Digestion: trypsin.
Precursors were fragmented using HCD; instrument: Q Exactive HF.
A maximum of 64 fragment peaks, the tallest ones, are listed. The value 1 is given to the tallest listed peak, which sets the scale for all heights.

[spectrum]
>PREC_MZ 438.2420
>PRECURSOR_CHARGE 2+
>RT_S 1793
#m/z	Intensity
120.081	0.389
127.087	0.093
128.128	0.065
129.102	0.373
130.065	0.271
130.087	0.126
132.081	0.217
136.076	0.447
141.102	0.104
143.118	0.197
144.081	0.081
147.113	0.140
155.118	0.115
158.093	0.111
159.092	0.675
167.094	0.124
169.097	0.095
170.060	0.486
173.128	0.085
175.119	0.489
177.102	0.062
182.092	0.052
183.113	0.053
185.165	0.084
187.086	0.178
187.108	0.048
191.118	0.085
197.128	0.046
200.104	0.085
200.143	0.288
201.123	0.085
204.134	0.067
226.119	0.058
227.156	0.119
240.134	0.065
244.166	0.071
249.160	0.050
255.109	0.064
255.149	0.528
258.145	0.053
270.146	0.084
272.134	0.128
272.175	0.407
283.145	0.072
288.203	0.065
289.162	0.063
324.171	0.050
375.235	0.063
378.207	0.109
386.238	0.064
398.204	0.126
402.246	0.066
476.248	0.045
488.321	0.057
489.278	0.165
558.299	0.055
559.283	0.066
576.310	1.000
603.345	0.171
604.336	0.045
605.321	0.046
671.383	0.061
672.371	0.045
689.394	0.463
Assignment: WLSSLNR
Chance of being right: 0.99
Chemical formula: C39H62N12O11; Intensity explained: 37%; Stretches of unproven order: none
Peak labels: 158.093 [y1-NH3], 159.092 [immonium W], 175.119 [y1], 272.134 [y2-NH3], 272.175 [a2], 289.162 [y2], 402.246 [y3], 489.278 [y4], 558.299 [y5-H2O], 559.283 [y5-NH3], 576.310 [y5], 671.383 [y6-H2O], 672.371 [y6-NH3], 689.394 [y6]